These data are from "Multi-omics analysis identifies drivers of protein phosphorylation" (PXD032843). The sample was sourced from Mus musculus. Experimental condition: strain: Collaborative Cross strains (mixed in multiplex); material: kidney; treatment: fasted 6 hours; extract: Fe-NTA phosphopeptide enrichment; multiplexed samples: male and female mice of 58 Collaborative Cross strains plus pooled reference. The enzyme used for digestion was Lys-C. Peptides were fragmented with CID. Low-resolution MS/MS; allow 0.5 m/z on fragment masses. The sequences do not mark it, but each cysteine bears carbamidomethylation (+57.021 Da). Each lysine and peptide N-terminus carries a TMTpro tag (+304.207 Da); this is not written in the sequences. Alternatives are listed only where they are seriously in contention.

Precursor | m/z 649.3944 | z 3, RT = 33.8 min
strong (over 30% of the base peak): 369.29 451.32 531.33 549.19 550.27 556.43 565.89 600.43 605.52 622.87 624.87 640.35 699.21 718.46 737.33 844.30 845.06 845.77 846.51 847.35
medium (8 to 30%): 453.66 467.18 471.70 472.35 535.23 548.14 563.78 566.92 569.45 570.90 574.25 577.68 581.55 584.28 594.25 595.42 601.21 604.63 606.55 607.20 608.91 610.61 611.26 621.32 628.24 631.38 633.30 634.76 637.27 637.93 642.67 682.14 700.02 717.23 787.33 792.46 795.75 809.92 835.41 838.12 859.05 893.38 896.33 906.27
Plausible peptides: {"KPVQS(+79.97)GPLK": 0.99}
PTMs: phosphorylation on S5; Elemental formula: C67[13C]21H152N15[15N]6O24P; Calculated monoisotopic mass: 1945.1583 Da; Mass error: +1.6 ppm; Cleavages seen: 4 of 8; From protein: MICOS complex subunit Mic60 (Immt, Q8CAQ8); Protein's organism: Mus musculus; Observed mass: 1945.161 Da
Interpreted peaks: [(369.29, "b1^2"), (451.32, "y1"), (531.33, "b4^2"), (565.89, "b5-H3PO4^2"), (605.52, "y8^2"), (718.46, "y4"), (737.33, "b1")]